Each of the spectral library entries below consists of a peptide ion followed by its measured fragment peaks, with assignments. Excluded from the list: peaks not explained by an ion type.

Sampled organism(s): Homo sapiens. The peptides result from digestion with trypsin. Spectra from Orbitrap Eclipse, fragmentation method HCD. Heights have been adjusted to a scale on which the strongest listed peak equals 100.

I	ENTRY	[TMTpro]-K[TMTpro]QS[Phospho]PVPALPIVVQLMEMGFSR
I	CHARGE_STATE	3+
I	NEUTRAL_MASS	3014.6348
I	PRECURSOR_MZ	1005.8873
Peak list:
1. 141.101:6 (PA-CO internal)
2. 169.096:19 (PA internal)
3. 183.148:21 (LP-CO internal)
4. 211.143:25 (LP internal)
5. 282.180:11 (PAL internal)
6. 305.213:8 (intact tag)
7. 310.211:26 (PIV internal)
8. 327.201:6 (VVQ internal)
9. 369.261:12 (b1^2)
10. 409.280:8 (PIVV internal)
11. 433.290:14 (b2^2)
12. 466.239:8 (y4)
13. 467.801:98 (b3-H3PO4^2)
14. 516.327:18 (b4-H3PO4^2)
15. 565.861:77 (b5-H3PO4^2)
16. 597.280:23 (y5)
17. 614.850:34 (b5^2)
18. 649.907:40 (b7-H3PO4^2)
19. 698.894:16 (b7^2)
20. 706.448:25 (b8-H3PO4^2)
21. 726.322:11 (y6)
22. 737.516:14 (b1)
23. 755.437:10 (b8^2)
24. 755.938:12 (b8^2 M+1)
25. 857.362:18 (y7)
26. 865.572:6 (b2)
27. 934.596:16 (b3-H3PO4)
28. 970.445:18 (y8)
29. 1031.647:6 (b4-H3PO4)
30. 1081.483:7 (y9-NH3)
31. 1098.503:26 (y9)
32. 1130.715:11 (b5-H3PO4)
33. 1197.572:31 (y10)
34. 1296.640:23 (y11)
35. 1409.727:7 (y12)
36. 1410.730:9 (y12 M+1)
37. 1411.891:6 (b8-H3PO4)
38. 1506.778:67 (y13)
39. 1507.781:100 (y13 M+1)
40. 1619.860:7 (y14)
41. 1620.870:10 (y14 M+1)
42. 1787.950:27 (y16)
43. 1788.952:56 (y16 M+1)
$$$$
Est. probability: 0.99